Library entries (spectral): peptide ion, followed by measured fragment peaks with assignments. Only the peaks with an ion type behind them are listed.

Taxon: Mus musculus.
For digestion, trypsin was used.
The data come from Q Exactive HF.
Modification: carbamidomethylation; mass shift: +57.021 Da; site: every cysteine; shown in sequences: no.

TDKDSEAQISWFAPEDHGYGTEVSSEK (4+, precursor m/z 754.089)
120.081 (0.227) = F immonium
129.102 (0.122) = y1-H2O
147.113 (0.074) = y1
159.092 (0.634) = W immonium
274.118 (0.229) = b5++
342.130 (0.052) = internal PED
363.187 (0.065) = y3
438.191 (0.065) = b8++
450.218 (0.119) = y4
479.188 (0.126) = internal PEDH
512.227 (0.139) = y14+++
622.283 (0.059) = b11-H2O++
654.786 (0.151) = y12++
676.277 (0.070) = b6
747.318 (0.060) = b7
758.829 (0.072) = y14-H2O++
767.836 (1.000) = y14++
794.342 (0.056) = y15-H2O++
803.354 (0.529) = y15++
858.357 (0.050) = b8-NH3
875.374 (0.295) = b8
876.888 (0.214) = y16++
969.925 (0.075) = y17++
1013.446 (0.076) = y18++
1013.943 (0.142) = y18++ iso1
1056.479 (0.190) = y10
1193.530 (0.049) = y11
1308.561 (0.071) = y12
1534.650 (0.065) = y14
Certainty: confident, 99%

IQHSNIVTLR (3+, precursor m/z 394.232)
110.072 (0.348) = H immonium
175.119 (0.593) = y1
288.202 (0.128) = y2
290.645 (0.119) = b5++
389.250 (1.000) = y3
488.317 (0.583) = y4
580.282 (0.372) = b5
693.367 (0.262) = b6
Certainty: confident, 99%

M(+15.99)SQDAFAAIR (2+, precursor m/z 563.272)
101.071 (0.249) = Q immonium
120.081 (0.133) = F immonium
143.081 (0.176) = internal AA
158.092 (0.075) = y1-NH3
171.076 (0.104) = b2-CH4SO
175.119 (0.428) = y1
207.080 (0.350) = a2
235.075 (0.412) = b2
288.202 (0.153) = y2
299.135 (0.117) = b3-CH4SO
345.122 (0.068) = b3-H2O
359.239 (0.353) = y3
363.133 (0.157) = b3
430.277 (0.670) = y4
437.233 (0.201) = y8-H2O++
478.159 (0.091) = b4
554.760 (0.103) = precursor-NH3++
577.346 (0.758) = y5
648.382 (0.766) = y6
763.409 (1.000) = y7
874.443 (0.196) = y8-NH3
891.468 (0.647) = y8
978.500 (0.417) = y9
Certainty: confident, 99%

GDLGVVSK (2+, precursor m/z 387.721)
129.102 (0.579) = y1-H2O
130.086 (0.157) = y1-NH3
145.061 (0.248) = a2
147.113 (0.306) = y1
173.056 (0.217) = b2
216.134 (0.106) = y2-H2O
234.145 (0.598) = y2
270.181 (0.087) = internal LGV
325.150 (0.112) = b4-H2O
333.213 (0.360) = y3
432.284 (0.160) = y4
489.303 (1.000) = y5
602.387 (0.312) = y6
Certainty: confident, 99%

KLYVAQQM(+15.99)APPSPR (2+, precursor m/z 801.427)
136.076 (0.102) = Y immonium
242.187 (0.093) = b2
272.172 (0.224) = y2
405.249 (0.109) = b3
504.317 (0.226) = b4
553.309 (1.000) = y5
624.347 (0.231) = y6
769.428 (0.857) = precursor-CH4SO++
771.380 (0.124) = y7
899.438 (0.213) = y8
963.493 (0.242) = y9-CH4SO
985.547 (0.089) = b9-CH4SO
1027.495 (0.218) = y9
1034.536 (0.405) = y10-CH4SO
1049.544 (0.261) = b9
1098.532 (0.621) = y10
1133.606 (0.216) = y11-CH4SO
1197.600 (0.336) = y11
1296.667 (0.228) = y12-CH4SO
1360.671 (0.107) = y12
Certainty: confident, 99%